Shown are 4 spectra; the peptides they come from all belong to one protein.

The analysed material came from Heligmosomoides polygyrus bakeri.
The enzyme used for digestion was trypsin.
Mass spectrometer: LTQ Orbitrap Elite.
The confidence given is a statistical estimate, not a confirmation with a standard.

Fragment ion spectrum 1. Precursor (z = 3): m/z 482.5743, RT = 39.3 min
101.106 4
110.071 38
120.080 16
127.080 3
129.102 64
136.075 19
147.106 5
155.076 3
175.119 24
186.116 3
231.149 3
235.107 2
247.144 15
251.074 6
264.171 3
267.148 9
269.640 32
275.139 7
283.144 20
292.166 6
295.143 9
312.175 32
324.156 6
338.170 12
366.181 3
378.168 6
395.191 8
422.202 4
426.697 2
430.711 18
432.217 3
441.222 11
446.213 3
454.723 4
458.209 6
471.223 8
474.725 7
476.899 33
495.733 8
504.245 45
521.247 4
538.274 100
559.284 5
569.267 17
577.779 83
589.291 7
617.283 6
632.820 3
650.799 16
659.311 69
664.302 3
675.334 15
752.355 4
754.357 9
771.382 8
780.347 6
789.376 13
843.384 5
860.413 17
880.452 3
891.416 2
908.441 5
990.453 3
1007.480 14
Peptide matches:
#1 KYFFANHPEHR [99%]
Peaks accounted for:
a1 101.106
imm H 110.071
imm F 120.080
imm Y 136.075
y1 175.119
a2 264.171
internal-FF-CO 267.148
y4++ 269.640
b2-NH3 275.139
b2 292.166
internal-FF 295.143
y2 312.175
y5++ 338.170
internal-FFA 366.181
y6++ 395.191
y7++ 430.711
y3 441.222
b7-NH3++ 446.213
b7++ 454.723
internal-YFF 458.209
precursor-NH3+++ 476.899
y8-NH3++ 495.733
y8++ 504.245
y4-NH3 521.247
y4 538.274
y9++ 577.779
y10-NH3++ 650.799
y10++ 659.311
y5 675.334
b6-NH3 754.357
b6 771.382
y6 789.376
y7-NH3 843.384
y7 860.413
a7 880.452
b7-NH3 891.416
b7 908.441
y8-NH3 990.453
y8 1007.480

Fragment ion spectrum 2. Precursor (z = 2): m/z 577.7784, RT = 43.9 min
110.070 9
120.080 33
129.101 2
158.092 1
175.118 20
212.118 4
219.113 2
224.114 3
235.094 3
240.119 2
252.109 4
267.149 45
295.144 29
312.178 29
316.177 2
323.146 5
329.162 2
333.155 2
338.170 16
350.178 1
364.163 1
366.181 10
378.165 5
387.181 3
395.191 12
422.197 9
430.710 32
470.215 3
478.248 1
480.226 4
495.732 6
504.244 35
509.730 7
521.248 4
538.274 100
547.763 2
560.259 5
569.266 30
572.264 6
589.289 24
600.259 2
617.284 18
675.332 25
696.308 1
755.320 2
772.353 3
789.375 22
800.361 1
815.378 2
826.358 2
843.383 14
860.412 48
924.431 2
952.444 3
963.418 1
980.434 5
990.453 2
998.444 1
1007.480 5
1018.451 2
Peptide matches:
#1 FFANHPEHR [99%]
Peaks accounted for:
imm H 110.070
imm F 120.080
y1-NH3 158.092
y1 175.118
internal-FA 219.113
internal-NH-CO 224.114
internal-NH 252.109
a2 267.149
b2 295.144
y2 312.178
internal-ANH 323.146
y5-H2O++ 329.162
internal-FAN 333.155
y5++ 338.170
internal-HPE 364.163
b3 366.181
y6++ 395.191
b7++ 422.197
y7++ 430.710
internal-FANH 470.215
b4 480.226
y8-NH3++ 495.732
y8++ 504.244
y4-NH3 521.248
y4 538.274
precursor-NH3++ 569.266
a5 589.289
b5-NH3 600.259
b5 617.284
y5 675.332
y6-NH3 772.353
y6 789.375
b7-NH3 826.358
b7 843.383
y7 860.412
a8 952.444
b8-NH3 963.418
b8 980.434
y8-NH3 990.453
y8 1007.480

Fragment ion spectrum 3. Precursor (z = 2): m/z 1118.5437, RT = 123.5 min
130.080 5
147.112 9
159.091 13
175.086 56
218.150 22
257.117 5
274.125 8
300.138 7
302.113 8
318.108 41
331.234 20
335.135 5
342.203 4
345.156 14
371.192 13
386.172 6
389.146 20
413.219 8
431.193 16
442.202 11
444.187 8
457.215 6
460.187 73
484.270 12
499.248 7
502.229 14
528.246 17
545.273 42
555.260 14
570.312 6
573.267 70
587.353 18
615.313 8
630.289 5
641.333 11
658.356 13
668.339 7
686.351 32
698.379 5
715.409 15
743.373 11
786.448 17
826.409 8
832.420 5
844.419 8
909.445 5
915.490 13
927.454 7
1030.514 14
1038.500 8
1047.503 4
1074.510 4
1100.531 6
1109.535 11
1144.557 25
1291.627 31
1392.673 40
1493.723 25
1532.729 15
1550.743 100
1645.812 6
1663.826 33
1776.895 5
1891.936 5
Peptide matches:
#1 AAW[+15.9949]DLLGTTFNDEAQQQLAK [90%]
Peaks accounted for:
y1 147.112
imm W 159.091
y2 218.150
internal-W[+15.9949]D 318.108
y3 331.234
internal-DLL 342.203
b3 345.156
internal-AW[+15.9949]D 389.146
internal-W[+15.9949]DL 431.193
b4 460.187
internal-AW[+15.9949]DL 502.229
a5 545.273
b5-H2O 555.260
b5 573.267
y5 587.353
a6 658.356
b6-H2O 668.339
b6 686.351
y6-NH3 698.379
y6 715.409
b7 743.373
y7 786.448
b8-H2O 826.409
y15++ 832.420
b8 844.419
y8 915.490
b9-H2O 927.454
y9 1030.514
y18-H2O++ 1038.500
y18++ 1047.503
precursor-H2O++ 1109.535
y10 1144.557
y11 1291.627
y12 1392.673
y13 1493.723
y14-H2O 1532.729
y14 1550.743
y15-H2O 1645.812
y15 1663.826
y17 1891.936

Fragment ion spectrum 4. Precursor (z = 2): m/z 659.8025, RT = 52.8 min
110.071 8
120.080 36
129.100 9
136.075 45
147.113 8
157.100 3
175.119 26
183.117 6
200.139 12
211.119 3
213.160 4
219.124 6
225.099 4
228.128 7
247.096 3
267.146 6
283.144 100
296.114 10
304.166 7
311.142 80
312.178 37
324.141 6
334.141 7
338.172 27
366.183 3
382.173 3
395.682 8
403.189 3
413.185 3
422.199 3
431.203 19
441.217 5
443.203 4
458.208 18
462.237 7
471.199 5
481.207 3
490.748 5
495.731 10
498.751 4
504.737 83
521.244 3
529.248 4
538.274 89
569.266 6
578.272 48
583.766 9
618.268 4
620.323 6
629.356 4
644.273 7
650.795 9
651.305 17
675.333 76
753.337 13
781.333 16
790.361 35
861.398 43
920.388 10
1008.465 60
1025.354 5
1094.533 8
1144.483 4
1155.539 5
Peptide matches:
#1 YFFAN[+0.9840]HPEHR [99%]
Peaks accounted for:
imm H 110.071
imm F 120.080
imm Y 136.075
y1 175.119
a2 283.144
b2 311.142
y2 312.178
internal-FAN[+0.9840] 334.141
y5++ 338.172
internal-FFA 366.183
y6++ 395.682
y7-H2O++ 422.199
y7++ 431.203
y3 441.217
b3 458.208
internal-FAN[+0.9840]H 471.199
internal-FFAN[+0.9840] 481.207
y8-H2O++ 495.731
y8++ 504.737
y4-NH3 521.244
b4 529.248
y4 538.274
y9-H2O++ 569.266
y9++ 578.272
b5 644.273
precursor-H2O++ 650.795
y5 675.333
a6 753.337
b6 781.333
y6 790.361
y7 861.398
y8 1008.465
b9 1144.483
y9 1155.539

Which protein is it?
GLOBIN domain-containing protein (HPBE_LOCUS21819, A0A183GH14).

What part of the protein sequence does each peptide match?
KYFFANHPEHR (55-65), YFFANHPEHR (56-65), FFANHPEHR (57-65), AAWDLLGTTFNDEAQQQLAK (154-173).

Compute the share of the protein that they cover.
Coverage: 31 of 179 residues, 17%.